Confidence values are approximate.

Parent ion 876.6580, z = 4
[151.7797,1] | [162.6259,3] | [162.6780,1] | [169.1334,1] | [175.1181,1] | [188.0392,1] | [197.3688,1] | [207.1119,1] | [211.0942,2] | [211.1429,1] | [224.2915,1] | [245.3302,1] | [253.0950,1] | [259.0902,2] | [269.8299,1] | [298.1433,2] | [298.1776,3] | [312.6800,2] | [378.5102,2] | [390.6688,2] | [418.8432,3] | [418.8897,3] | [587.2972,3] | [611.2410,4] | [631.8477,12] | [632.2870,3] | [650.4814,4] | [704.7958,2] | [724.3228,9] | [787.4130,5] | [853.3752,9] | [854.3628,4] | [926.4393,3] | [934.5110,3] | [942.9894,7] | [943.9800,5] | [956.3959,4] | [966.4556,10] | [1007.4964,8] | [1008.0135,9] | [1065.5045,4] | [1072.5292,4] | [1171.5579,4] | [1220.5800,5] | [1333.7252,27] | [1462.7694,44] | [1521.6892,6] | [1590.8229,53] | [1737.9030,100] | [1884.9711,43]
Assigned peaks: 175.1181 y1, 631.8477 y11++, 1333.7252 y12, 1462.7694 y13, 1590.8229 y14, 1737.9030 y15, 1884.9711 y16, 942.9894 y16++, 1007.4964 y17++, 611.2410 b5, 724.3228 b6, 853.3752 b7, 966.4556 b8, 1065.5045 b9, 787.4130 y14-NH3++, 1220.5800 y21-H3PO4++, 632.2870 b11-H3PO4++, 1521.6892 b13-H3PO4, 259.0902 int(EE)
Possible identities:
  SQHEEIELVS[Phospho]EEEFFQEAPAEISRPHVTR - 0.99
Calculated mass: 3502.6042 Da
Matched intensity: 81%

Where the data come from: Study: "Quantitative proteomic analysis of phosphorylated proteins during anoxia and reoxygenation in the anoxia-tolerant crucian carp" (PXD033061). This sample is of Carassius carassius origin. Sample details: material: brain; extract: phosphopeptides (TiO2 enrichment). Enzyme: trypsin. Instrument for these spectra: Q Exactive.